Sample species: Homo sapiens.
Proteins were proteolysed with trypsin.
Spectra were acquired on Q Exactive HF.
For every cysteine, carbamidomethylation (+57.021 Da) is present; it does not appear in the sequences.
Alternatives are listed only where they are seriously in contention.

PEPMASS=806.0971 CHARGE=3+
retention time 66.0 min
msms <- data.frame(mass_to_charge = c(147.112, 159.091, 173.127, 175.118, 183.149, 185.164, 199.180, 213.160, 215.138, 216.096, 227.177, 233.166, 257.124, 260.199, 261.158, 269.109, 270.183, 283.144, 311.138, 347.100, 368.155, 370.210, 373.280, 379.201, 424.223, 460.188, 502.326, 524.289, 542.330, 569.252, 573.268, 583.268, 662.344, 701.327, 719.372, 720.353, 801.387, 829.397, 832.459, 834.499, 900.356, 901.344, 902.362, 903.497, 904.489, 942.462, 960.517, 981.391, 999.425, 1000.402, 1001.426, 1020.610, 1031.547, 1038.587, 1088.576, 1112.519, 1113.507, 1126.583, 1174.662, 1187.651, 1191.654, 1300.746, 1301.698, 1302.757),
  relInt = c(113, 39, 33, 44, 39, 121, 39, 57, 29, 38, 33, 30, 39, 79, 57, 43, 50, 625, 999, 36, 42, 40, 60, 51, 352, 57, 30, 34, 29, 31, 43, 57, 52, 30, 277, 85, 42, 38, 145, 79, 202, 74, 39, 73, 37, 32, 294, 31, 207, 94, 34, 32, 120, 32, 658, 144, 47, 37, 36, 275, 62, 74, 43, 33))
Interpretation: HMSVQSDDVLLGNSVNFTVILK (strong)
Molecular formula: C106H174N28O34S
Theoretical neutral mass: 2415.2468 Da
Explained intensity: 17%
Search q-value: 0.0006
From protein: Protein-glutamine gamma-glutamyltransferase 4 (TGM4, P49221)
Protein positions: 474-495
Protein's organism: Homo sapiens
Neutral mass: 2415.269 Da
Peptide ends: one end was not made by the enzyme
Annotation: 999.425 -> b9+, 900.356 -> b8+, 1112.519 -> b10+, 147.112 -> y1+, 834.499 -> y7+, 260.199 -> y2+, 1191.654 -> y11+, 373.280 -> y3+, 583.268 -> b5+, 269.109 -> b2+, 1126.583 -> b21-H2O++, 1174.662 -> y11-NH3+, 1020.610 -> y9+, 981.391 -> b9-H2O+